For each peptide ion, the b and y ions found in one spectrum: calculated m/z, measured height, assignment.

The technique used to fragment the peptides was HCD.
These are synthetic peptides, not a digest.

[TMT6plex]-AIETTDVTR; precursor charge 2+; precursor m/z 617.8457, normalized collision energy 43
175.119 77 y(1)
276.167 12 y(2)
301.207 58 b(1)
375.235 100 y(3)
414.291 32 b(2)
490.262 7 y(4)
543.334 37 b(3)
591.310 4 y(5)
644.382 14 b(4)
692.357 15 y(6)
745.429 6 b(5)
821.400 8 y(7)
860.456 62 b(6)
934.484 9 y(8)
959.525 4 b(7)

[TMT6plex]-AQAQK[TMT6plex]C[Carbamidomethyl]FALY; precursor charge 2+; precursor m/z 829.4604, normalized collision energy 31
295.165 2 y(2)
301.207 11 b(1)
429.266 10 b(2)
493.313 6 b(5)(2+)
500.303 6 b(3)
573.329 20 b(6)(2+)
628.362 6 b(4)
646.863 39 b(7)(2+)
682.381 100 b(8)(2+)
738.924 75 b(9)(2+)
985.620 4 b(5)
1030.559 7 y(6)
1145.650 2 b(6)
1158.618 6 y(7)
1229.655 10 y(8)
1292.719 2 b(7)
1357.714 10 y(9)
1363.756 3 b(8)

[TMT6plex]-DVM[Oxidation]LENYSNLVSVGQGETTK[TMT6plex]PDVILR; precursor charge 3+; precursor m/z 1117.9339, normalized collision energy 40
175.119 37 y(1)
288.203 8 y(2)
345.197 62 b(1)
401.287 10 y(3)
444.266 43 b(2)
500.355 100 y(4)
535.350 4 y(7)(2+)
585.874 5 y(8)(2+)
591.301 45 b(3)
636.398 10 y(9)(2+)
700.919 2 y(10)(2+)
704.385 27 b(4)
712.435 44 y(6)
729.430 9 y(11)(2+)
793.459 3 y(12)(2+)
821.970 14 y(13)(2+)
833.428 32 b(5)
871.504 8 y(14)(2+)
915.020 10 y(15)(2+)
947.471 44 b(6)
964.554 4 y(16)(2+)
1021.096 2 y(17)(2+)
1069.693 9 y(7)
1078.118 2 y(18)(2+)
1110.534 11 b(7)
1121.634 1 y(19)(2+)
1170.741 10 y(8)
1197.566 6 b(8)
1203.166 1 y(20)(2+)
1271.788 16 y(9)
1311.609 14 b(9)
1400.831 5 y(10)
1424.693 3 b(10)
1457.853 18 y(11)
1585.911 5 y(12)
1642.932 24 y(13)
1742.001 6 y(14)
1829.033 13 y(15)
1928.101 3 y(16)